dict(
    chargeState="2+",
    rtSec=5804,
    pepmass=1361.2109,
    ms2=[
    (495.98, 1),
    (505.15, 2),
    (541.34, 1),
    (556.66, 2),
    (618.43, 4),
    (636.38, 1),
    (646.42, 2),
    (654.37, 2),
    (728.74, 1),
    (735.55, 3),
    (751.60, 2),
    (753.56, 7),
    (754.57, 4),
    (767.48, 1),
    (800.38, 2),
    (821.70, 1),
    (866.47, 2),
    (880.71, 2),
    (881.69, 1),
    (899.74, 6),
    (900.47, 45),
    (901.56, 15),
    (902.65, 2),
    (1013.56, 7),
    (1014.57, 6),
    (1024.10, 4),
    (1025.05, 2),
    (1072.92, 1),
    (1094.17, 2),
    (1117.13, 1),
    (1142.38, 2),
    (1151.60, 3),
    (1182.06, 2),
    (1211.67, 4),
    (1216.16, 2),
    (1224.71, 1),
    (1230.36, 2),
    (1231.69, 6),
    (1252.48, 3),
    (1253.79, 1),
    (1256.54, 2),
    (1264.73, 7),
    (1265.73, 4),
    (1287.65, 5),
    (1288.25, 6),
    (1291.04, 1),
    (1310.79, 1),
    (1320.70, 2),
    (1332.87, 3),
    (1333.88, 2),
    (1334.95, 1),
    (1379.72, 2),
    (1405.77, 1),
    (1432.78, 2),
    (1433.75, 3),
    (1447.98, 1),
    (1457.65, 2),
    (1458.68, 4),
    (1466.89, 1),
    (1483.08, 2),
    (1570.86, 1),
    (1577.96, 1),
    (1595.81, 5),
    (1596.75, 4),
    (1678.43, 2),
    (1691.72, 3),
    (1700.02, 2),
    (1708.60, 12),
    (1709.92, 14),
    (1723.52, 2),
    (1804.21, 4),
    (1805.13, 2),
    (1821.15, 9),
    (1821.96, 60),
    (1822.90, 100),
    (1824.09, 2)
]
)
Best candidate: ILYYQDKVQISDEIIPGSLADLVE
Assignment confidence: 0.90
Formula: C124H197N27O41 | Mass error: -3.2 ppm | Explained intensity: 35% | Protein match: C4-type zinc ribbon domain-containing protein (BB_0713, O51655) | Precursor neutral mass: 2720.407 Da | Order taken from the database: I1-Q9, S11-E13, P16-V23
Peak assignments: 900.47 (y9); 1013.56 (y10); 1151.60 (b9); 1264.73 (b10); 1595.81 (b13); 1821.96 (b15); 1287.65 (b23++); 901.56 (y9 isotope); 1265.73 (b10 isotope); 1596.75 (b13 isotope)

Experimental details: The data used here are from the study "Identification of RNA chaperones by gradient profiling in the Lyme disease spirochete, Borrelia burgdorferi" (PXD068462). Derived from Borreliella burgdorferi. Gradient profiling of Borrelia burgdorferi lysate on a glycerol gradient to find RNA-binding proteins that co-sediment with small RNAs and nascent mRNAs. Proteins in each gradient fraction of one lysate were identified by label-free LC-MS/MS; candidate proteins were then tested for RNA chaperone activity in vitro. Enzyme used for proteolysis: trypsin. Instrument: LTQ Orbitrap Velos; fragmentation: CID. Fragment m/z values are accurate only to about 0.5.